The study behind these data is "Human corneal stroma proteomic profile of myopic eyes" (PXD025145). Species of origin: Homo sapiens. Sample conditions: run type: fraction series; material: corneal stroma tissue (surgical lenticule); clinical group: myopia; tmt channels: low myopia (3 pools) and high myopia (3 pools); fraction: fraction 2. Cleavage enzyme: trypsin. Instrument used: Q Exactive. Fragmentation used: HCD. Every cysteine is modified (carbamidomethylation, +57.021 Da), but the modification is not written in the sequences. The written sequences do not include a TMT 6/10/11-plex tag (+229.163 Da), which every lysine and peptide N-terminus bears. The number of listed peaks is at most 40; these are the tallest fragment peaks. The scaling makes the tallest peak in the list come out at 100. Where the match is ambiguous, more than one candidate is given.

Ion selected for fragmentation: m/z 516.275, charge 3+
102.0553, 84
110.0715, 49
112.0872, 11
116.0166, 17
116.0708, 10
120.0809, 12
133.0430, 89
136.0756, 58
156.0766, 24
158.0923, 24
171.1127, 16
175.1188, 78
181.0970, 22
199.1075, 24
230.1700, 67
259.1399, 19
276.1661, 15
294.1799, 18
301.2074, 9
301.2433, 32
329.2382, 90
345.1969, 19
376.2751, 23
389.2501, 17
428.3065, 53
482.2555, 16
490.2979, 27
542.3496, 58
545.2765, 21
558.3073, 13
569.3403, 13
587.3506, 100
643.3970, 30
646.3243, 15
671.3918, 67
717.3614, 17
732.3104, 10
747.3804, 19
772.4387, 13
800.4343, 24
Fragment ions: 587.3506: y5, 329.2382: b1, 133.0430: immonium C(cam), 102.0553: immonium E, 175.1188: y1, 230.1700: cleaved tag, 671.3918: b4, 542.3496: b3, 428.3065: b2, 301.2433: a1, 643.3970: a4, 490.2979: y4, 800.4343: b5, 199.1075: internal PT, 158.0923: y1-NH3, 181.0970: internal PT-H2O, 259.1399: y2-NH3, 747.3804: y6, 294.1799: y5^2+, 389.2501: y3, 171.1127: internal PT-CO, 276.1661: y2, 772.4387: a5, 569.3403: y5-H2O, 112.0872: immonium R-NH3
Shortlist: {"VVNEECPTITR": "high, 99%"}
PTMs: only the fixed ones; Formula: C62[13C]4H112N17[15N]O22S; Calculated monoisotopic mass: 1545.8024 Da; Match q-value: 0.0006; Source protein: Adipocyte enhancer-binding protein 1 (AEBP1, Q8IUX7); Position in protein: 576-586; Residues the ladder does not order: none